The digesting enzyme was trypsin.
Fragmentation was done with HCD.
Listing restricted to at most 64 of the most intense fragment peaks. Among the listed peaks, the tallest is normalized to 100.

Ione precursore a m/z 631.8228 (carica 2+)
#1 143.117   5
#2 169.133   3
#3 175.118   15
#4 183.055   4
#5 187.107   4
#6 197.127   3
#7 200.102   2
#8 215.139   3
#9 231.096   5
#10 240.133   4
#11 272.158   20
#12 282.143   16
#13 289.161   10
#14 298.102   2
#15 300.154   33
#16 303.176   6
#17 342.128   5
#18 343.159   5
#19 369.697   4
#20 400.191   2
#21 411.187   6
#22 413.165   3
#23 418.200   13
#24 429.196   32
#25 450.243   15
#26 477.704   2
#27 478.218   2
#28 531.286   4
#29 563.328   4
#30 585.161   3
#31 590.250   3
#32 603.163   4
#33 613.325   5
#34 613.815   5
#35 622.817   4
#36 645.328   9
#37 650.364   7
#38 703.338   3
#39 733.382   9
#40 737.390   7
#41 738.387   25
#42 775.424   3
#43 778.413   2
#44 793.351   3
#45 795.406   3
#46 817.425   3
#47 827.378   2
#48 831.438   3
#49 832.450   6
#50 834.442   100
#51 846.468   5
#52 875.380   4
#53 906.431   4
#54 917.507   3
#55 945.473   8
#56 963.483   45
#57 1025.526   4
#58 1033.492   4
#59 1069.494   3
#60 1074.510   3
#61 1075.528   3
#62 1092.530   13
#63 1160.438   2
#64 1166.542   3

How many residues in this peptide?
10 residues long.

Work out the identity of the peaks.
175.12 y1, 303.18 y2, 450.24 y3, 563.33 y4, 650.36 y5, 737.39 y6, 834.44 y7, 963.48 y8, 1092.53 y9, 300.15 b2, 429.20 b3, 945.47 y8-H2O, 1074.51 y9-H2O, 282.14 b2-H2O, 411.19 b3-H2O, 143.12 a1, 272.16 a2, 622.82 p-H2O++

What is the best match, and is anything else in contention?
1. (+42.01)-KEEPSSIFQR (98%)

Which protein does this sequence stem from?
Mediator of RNA polymerase II transcription subunit 6 (MED6, O75586), residues 165 to 174.